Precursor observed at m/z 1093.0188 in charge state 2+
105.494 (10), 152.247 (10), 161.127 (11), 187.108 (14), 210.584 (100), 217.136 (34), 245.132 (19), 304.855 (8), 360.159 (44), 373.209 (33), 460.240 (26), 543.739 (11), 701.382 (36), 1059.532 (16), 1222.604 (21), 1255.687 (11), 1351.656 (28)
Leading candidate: unknown

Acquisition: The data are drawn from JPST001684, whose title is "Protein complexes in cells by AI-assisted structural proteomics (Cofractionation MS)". Origin (species): Bacillus subtilis subsp. subtilis str. 168. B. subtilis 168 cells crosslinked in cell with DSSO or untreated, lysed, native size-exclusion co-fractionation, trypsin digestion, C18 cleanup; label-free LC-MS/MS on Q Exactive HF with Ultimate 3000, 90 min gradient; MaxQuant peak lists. Enzyme: trypsin.